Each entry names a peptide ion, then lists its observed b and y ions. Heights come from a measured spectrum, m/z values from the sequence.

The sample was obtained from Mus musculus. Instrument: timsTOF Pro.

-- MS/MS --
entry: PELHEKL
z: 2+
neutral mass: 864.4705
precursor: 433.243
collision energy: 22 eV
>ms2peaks
340.187:29 [b3]  389.239:35 [y3]  477.246:26 [b4]
526.298:50 [y4]  606.288:54 [b5]  639.382:100 [y5]
734.383:27 [b6]  768.425:93 [y6]

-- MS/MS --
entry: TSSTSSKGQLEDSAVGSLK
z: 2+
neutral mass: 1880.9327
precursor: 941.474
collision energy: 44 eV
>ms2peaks
404.250:100 [y4]  503.319:57 [y5]  551.231:45 [b6]
574.356:74 [y6]  661.388:38 [y7]  679.326:30 [b7]
736.347:65 [b8]  776.415:49 [y8]  864.406:54 [b9]
905.457:41 [y9]  1018.542:38 [y10]

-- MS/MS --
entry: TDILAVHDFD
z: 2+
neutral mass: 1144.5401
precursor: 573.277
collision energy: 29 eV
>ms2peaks
330.166:14 [b3]  443.250:34 [b4]  514.287:6 [b5]
533.199:36 [y4]  613.356:28 [b6]  632.267:85 [y5]
703.305:58 [y6]  816.389:100 [y7]  929.473:48 [y8]
1012.510:24 [b9]  1044.500:24 [y9]

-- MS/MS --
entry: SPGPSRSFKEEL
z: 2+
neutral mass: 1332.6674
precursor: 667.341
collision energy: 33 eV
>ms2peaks
390.187:100 [y3]  426.198:49 [b5]  518.282:42 [y4]
665.350:36 [y5]  752.383:17 [y6]  816.400:40 [b8]
908.484:46 [y7]  944.495:41 [b9]  1073.537:8 [b10]
1092.568:56 [y9]

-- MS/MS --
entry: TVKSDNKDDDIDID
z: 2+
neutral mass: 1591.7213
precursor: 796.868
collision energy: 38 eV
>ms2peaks
362.156:39 [y3]  416.250:27 [b4]  531.277:100 [b5]
590.267:21 [y5]  645.320:45 [b6]  773.415:34 [b7]
820.321:37 [y7]  888.442:19 [b8]  1062.459:61 [y9]

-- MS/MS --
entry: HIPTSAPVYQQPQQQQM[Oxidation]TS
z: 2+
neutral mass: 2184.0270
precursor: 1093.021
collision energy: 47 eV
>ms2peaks
354.133:64 [y3]  449.251:41 [b4]  482.192:33 [y4]
536.283:57 [b5]  607.320:82 [b6]  610.250:49 [y5]
704.373:46 [b7]  738.309:90 [y6]  803.441:54 [b8]
866.367:8 [y7]  963.420:100 [y8]  966.504:43 [b9]
1091.479:49 [y9]  1094.563:21 [b10]

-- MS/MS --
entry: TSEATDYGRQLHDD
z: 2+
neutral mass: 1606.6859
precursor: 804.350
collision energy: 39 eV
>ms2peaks
318.130:50 [b3]  386.131:87 [y3]  389.167:50 [b4]
490.214:64 [b5]  499.215:60 [y4]  605.241:94 [b6]
627.273:46 [y5]  768.305:52 [b7]  783.374:99 [y6]
825.326:39 [b8]  840.396:100 [y7]  981.427:28 [b9]
1003.459:71 [y8]

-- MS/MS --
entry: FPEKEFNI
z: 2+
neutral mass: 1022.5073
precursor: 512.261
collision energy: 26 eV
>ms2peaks
502.266:50 [b4]  631.309:54 [b5]  650.351:39 [y5]
778.377:81 [b6]  779.393:100 [y6]  876.446:75 [y7]
892.420:47 [b7]